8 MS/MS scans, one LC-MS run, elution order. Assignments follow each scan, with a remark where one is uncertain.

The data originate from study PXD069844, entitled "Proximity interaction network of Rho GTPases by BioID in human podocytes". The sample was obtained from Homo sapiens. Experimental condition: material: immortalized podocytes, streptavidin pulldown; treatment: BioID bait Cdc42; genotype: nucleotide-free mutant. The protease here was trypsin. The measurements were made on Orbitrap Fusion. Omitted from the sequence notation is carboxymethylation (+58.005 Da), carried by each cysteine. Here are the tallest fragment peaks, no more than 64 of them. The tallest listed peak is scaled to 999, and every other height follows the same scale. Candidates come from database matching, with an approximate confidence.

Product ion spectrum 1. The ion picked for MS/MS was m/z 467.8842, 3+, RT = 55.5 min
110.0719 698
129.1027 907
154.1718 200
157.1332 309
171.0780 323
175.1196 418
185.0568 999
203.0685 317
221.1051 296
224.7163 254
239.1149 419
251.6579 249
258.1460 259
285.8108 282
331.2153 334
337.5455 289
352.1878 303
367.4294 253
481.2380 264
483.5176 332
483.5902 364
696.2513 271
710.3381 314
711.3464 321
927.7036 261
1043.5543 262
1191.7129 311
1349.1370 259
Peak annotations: -
Shortlist: no confident match
Measured neutral mass: 1400.631 Da

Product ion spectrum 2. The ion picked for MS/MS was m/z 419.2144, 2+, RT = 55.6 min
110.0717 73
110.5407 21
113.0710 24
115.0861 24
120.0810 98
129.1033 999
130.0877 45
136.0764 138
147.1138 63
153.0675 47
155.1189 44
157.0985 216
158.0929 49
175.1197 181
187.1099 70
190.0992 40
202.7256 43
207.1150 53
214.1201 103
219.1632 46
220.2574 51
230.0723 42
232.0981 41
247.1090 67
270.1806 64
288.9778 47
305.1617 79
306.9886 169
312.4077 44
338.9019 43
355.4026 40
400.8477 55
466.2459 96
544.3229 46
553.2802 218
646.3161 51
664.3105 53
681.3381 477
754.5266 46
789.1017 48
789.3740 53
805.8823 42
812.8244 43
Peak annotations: 175.12 is y1, 466.25 is y4, 553.28 is y5, 681.34 is y7, 157.10 is b2, 214.12 is b3, 158.09 is y1-17, 305.16 is y2-17, 664.31 is y7-17, 129.10 is a2, 120.08 is immonium F
Shortlist:
#1 GVGASGSFR: 99%
Intensity explained: 60% | Backbone bonds with an ion: 5 of 8 | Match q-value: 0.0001 | Protein: Histone H1.0 (H1-0, P07305) | Measured neutral mass: 836.414 Da | Residues whose order the peaks leave open: G1-V2, G6-F8

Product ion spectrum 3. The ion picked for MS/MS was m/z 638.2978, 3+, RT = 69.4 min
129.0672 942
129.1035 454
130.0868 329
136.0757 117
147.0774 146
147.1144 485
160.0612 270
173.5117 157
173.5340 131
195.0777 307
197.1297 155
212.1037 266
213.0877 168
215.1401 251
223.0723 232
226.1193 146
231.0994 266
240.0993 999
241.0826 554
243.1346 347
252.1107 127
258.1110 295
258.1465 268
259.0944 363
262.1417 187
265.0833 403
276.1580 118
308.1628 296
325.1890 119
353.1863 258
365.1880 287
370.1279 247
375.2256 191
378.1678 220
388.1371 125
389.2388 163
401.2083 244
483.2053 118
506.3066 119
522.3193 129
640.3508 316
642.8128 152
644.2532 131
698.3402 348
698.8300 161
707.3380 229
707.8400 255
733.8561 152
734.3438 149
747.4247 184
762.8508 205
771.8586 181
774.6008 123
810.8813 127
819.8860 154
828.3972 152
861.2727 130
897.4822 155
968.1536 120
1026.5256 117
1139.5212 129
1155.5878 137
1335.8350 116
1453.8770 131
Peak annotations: 147.11 is y1, 262.14 is y2, 828.40 is y16^2, 258.11 is b2, 644.25 is b5, 129.10 is y1-18, 130.09 is y1-17, 819.89 is y16-17^2, 240.10 is b2-18, 241.08 is b2-17, 370.13 is b3-17
Shortlist:
#1 QEEQEPTGEEPAVLGGDK: 55%
Measured neutral mass: 1911.872 Da

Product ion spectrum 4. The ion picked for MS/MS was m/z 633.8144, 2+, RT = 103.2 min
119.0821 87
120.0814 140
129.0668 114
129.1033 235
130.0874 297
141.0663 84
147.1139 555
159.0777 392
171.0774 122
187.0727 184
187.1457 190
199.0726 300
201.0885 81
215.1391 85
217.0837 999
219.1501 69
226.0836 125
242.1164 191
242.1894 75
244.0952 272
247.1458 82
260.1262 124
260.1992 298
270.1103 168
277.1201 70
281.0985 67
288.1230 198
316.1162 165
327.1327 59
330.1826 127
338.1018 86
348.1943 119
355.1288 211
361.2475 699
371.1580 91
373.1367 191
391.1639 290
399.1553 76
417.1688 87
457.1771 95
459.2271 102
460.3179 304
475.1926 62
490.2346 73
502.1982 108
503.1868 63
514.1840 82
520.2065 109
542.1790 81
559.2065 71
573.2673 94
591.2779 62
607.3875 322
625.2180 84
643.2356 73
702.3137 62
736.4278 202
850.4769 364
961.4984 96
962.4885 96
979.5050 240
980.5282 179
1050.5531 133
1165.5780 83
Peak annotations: 147.11 is y1, 260.20 is y2, 979.51 is y8, 1165.58 is y10, 159.08 is b2, 288.12 is b3, 129.10 is y1-18, 130.09 is y1-17, 242.19 is y2-18, 961.50 is y8-18, 962.49 is y8-17, 141.07 is b2-18, 270.11 is b3-18, 371.16 is b4-18, 260.13 is a3, 120.08 is immonium F
Shortlist:
#1 TGETNDFELLK: 85%
Intensity explained: 29% | Backbone bonds with an ion: 5 of 10 | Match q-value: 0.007 | Protein: Putative RRN3-like protein RRN3P2 (RRN3P2, A6NIE6) | Measured neutral mass: 1265.614 Da | Residues whose order the peaks leave open: T4-L9

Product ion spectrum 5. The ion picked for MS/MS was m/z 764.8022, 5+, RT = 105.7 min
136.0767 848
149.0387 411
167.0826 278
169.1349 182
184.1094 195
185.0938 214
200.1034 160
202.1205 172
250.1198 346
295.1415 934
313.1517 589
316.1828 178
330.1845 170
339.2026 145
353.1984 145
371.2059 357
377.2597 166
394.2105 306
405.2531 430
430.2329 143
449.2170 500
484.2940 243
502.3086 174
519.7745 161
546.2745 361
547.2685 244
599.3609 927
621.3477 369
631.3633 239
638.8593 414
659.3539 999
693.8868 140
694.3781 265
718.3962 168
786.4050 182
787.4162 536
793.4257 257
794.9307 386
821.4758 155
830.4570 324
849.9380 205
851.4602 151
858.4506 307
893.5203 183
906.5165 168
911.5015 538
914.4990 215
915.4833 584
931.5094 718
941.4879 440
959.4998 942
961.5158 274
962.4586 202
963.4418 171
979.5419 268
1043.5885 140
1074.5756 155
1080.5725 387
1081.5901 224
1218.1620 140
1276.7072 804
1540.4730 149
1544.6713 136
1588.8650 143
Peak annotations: 371.21 is y3, 484.29 is y4, 621.35 is y5, 821.48 is y7, 979.54 is y9, 1080.57 is y10, 1276.71 is y12, 638.86 is y12^2, 1588.87 is y15, 794.93 is y15^2, 449.22 is b3, 546.27 is b4, 659.35 is b5, 330.18 is b5^2, 787.42 is b6, 394.21 is b6^2, 858.45 is b7, 959.50 is b8, 353.20 is y3-18, 961.52 is y9-18, 693.89 is y13-18^2, 694.38 is y13-17^2, 941.49 is b8-18, 519.77 is b9-18^2, 631.36 is a5, 830.46 is a7, 931.51 is a8, 167.08 is PS-18 internal, 185.09 is PS internal, 200.10 is QA internal, 295.14 is PSQ-18 internal, 313.15 is PSQ internal, 339.20 is PIQ internal, 405.25 is PPPL internal, 502.31 is PPPPL internal, 599.36 is PPPPPL internal, 136.08 is immonium Y
Shortlist:
#1 RYEPIQATPPPPPLPSQYAQPSQPVTSASLHIHSK: 90%
Intensity explained: 71% | Backbone bonds with an ion: 14 of 34 | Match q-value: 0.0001 | Protein: Tight junction protein 1 (TJP1, Q07157) | Measured neutral mass: 3818.975 Da | Residues whose order the peaks leave open: R1-E3, P9-Q20, P21-Q23, P24-V25, S27-A28, S29-L30, H33-K35

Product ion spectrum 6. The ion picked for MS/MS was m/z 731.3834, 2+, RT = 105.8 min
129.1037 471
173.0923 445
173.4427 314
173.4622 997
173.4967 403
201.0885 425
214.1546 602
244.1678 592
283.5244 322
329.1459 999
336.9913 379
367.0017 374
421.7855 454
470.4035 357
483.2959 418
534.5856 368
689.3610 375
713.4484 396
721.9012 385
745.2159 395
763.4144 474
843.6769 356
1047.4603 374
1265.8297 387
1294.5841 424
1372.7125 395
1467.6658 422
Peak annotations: -
Shortlist: unidentified
Measured neutral mass: 1460.752 Da

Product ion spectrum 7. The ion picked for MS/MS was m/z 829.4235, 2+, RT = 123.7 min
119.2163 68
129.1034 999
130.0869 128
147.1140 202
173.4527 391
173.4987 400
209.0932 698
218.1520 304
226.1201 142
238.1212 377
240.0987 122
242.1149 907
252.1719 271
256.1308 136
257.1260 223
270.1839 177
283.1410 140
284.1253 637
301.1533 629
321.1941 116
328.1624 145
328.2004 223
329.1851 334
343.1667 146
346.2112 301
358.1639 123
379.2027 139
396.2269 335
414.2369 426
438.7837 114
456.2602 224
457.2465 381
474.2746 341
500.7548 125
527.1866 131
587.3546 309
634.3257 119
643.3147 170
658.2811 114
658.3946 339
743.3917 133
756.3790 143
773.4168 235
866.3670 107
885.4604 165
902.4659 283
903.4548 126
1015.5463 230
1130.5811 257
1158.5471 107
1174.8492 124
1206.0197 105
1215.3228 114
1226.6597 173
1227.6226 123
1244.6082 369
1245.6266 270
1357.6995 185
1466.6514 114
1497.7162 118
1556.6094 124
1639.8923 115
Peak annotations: -
Shortlist: unknown
Measured neutral mass: 1656.832 Da

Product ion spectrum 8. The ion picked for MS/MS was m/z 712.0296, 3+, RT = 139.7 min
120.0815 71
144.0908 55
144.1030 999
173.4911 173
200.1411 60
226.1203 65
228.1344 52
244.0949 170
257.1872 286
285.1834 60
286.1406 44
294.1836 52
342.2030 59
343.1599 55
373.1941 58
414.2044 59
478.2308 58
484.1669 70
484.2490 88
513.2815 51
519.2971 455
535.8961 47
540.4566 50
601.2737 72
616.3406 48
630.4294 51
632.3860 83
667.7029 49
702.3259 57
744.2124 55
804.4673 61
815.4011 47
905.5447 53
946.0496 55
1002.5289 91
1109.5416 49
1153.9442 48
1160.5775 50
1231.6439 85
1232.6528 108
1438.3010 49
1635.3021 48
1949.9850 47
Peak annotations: 519.30 is y4, 616.34 is y5, 1231.64 is b10, 1232.65 is b10 iso1
Shortlist:
#1 YYHQVTRAVLGDDPQLMK: 40%
Measured neutral mass: 2133.067 Da